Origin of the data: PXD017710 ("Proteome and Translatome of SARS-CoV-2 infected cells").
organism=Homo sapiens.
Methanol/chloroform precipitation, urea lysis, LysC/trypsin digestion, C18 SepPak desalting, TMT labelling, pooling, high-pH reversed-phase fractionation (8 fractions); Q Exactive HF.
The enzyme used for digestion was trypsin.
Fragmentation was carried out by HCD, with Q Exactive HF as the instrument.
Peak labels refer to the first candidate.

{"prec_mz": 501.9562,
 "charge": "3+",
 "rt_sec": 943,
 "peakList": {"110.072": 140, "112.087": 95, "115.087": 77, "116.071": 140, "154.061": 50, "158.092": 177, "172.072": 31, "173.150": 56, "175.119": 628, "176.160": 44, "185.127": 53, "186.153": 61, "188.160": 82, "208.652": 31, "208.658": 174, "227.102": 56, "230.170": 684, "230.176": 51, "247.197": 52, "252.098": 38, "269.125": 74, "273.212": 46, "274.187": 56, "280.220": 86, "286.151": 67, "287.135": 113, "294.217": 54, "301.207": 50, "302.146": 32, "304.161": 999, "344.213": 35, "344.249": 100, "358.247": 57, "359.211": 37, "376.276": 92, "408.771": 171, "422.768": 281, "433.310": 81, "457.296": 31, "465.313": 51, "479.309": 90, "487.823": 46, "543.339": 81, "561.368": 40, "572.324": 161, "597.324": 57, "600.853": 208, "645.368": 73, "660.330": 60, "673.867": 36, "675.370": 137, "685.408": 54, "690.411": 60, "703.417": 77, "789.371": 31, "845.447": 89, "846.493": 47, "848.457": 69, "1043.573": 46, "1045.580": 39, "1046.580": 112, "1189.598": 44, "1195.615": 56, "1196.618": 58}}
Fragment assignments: 175.119 -> y1 +R | 304.161 -> y2 +E | 660.330 -> y5 +LQD | 789.371 -> y6 +E | 294.217 -> b1++ +[+229.1629]-K[+229.1629] | 358.247 -> b2++ +Q | 422.768 -> b3++ +E | 479.309 -> b4++ +L | 543.339 -> b5++ +Q | 600.853 -> b6++ +D | 158.092 -> y1-NH3 | 286.151 -> y2-H2O | 287.135 -> y2-NH3 | 112.087 -> imm. R-NH3 | 230.170 -> tag ion
Hits:
* [+229.1629]-K[+229.1629]QELQDER: secure
Mass error: +0.6 ppm
Explained intensity: 52%
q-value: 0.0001
Protein: Rho-associated protein kinase 2 (ROCK2, O75116)
Position in protein: 901-908
Taxon: Homo sapiens
Neutral mass: 1502.847 Da
Order not shown by the fragments: none